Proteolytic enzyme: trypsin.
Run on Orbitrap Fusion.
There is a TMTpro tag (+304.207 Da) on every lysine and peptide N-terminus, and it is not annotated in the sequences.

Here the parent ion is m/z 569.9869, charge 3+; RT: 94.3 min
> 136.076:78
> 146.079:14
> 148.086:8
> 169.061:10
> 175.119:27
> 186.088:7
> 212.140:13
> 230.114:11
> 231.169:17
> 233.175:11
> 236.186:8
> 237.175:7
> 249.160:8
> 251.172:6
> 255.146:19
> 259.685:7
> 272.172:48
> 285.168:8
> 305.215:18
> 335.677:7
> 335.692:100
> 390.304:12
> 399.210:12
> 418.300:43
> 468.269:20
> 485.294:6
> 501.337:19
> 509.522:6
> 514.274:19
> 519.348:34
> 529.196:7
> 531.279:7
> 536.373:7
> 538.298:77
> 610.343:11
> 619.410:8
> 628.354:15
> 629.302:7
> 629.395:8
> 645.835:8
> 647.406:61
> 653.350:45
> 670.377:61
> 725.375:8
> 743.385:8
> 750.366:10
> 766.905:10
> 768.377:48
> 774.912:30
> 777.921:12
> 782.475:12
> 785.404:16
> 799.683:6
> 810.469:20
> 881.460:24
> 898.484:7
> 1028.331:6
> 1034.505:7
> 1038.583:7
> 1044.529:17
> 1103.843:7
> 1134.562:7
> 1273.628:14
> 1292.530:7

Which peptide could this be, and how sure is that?
LTQYIDGQGRPR
Confidence: confident, 99%
Other possibilities: none

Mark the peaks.
y1: 175.12
y2: 272.17
y4: 485.29
y6: 670.38
y6^2: 335.69
y7: 785.40
y8: 898.48
y9^2: 531.28
y11^2: 645.84
b1: 418.30
b2: 519.35
b3: 647.41
b4: 810.47
b6: 1038.58
y2-NH3: 255.15
y4-NH3: 468.27
y6-NH3: 653.35
y7-NH3: 768.38
y8-NH3: 881.46
y9-NH3: 1044.53
y11-NH3: 1273.63
b2-H2O: 501.34
b3-H2O: 629.40
a1: 390.30
a3: 619.41
a4: 782.48
GQ internal: 186.09
TQ internal: 230.11
GQGR internal: 399.21
immonium Y: 136.08
cleaved tag: 305.22

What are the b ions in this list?
b1, b2, b3, b4 and b6.

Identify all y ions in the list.
y1, y2, y4, y6, y7, y8, y9 and y11.

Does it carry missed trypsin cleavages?
No, none.